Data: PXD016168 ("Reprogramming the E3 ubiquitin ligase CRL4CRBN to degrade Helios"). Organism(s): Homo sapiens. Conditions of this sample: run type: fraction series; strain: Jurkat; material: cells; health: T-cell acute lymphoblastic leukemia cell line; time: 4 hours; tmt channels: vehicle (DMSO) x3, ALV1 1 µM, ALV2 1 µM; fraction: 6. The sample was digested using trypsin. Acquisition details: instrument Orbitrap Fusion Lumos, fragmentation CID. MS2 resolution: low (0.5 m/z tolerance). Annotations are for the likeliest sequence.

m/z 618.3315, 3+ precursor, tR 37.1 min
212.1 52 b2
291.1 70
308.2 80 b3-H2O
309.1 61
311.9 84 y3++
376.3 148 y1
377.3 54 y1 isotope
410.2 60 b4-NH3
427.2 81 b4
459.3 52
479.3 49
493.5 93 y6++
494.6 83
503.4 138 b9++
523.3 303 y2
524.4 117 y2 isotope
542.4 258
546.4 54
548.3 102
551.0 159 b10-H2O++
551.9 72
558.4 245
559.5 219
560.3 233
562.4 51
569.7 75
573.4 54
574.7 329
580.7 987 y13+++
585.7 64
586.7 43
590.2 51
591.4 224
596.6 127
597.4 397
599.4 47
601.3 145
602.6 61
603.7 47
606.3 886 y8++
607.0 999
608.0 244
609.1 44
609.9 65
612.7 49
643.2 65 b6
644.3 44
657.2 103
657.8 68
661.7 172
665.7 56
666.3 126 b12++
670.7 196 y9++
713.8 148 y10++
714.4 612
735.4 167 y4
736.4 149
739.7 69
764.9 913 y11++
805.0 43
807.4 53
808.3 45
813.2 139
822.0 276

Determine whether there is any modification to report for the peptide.
Yes. Mods: oxidation on M13 and a TMT 6/10/11-plex tag on K14.

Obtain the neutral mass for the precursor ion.
Subtract 1.00728 from the m/z and multiply the result by 3: 1851.973 Da.

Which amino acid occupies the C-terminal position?
Lysine, i.e. K.

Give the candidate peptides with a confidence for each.
NPNTSEPQHLLVM[Oxidation]K[TMT6plex]
Reliability: 99%

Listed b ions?
b2, b4, b6, b9 and b12.

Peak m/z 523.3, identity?
The peak at m/z 523.3 is the ion y2, which here means the last 2 residues (MK), charge 1+.